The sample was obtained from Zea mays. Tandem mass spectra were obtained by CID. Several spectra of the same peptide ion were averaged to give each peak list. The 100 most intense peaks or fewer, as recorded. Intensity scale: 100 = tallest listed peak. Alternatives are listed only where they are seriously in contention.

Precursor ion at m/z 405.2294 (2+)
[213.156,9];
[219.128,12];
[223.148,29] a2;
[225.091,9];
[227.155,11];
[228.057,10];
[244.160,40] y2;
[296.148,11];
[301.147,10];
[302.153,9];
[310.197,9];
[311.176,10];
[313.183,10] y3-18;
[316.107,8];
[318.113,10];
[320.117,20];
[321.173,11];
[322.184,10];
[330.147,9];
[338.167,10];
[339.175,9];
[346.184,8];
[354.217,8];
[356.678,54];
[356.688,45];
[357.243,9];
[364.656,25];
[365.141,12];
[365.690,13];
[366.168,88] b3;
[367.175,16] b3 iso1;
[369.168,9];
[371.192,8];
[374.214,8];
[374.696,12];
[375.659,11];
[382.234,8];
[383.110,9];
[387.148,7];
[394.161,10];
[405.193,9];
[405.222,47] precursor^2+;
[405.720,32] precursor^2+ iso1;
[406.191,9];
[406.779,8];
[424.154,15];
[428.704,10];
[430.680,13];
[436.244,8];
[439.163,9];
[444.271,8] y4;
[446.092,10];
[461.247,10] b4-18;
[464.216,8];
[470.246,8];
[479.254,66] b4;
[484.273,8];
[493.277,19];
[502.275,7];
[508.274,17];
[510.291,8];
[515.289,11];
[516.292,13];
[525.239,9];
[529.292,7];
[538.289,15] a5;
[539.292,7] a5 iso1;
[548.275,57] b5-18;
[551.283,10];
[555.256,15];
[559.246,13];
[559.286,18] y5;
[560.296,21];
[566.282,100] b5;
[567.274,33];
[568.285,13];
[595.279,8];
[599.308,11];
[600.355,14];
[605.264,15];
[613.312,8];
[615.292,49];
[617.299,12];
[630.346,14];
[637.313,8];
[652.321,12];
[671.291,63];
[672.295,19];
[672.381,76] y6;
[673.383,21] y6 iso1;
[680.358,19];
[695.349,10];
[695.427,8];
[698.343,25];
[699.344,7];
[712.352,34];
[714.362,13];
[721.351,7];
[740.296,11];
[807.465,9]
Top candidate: HIDISPK
Reliability: 0.95
Elemental formula: C36H60N10O11
Share of listed intensity explained: 36%
Cleavages seen: 5 of 6
From protein: 4-hydroxy-7-methoxy-3-oxo-3,4-dihydro-2H-1,4-benzoxazin-2-yl glucoside beta-D-glucosidase 2, chloroplastic (GLU2, Q41761)
Residues: 391-397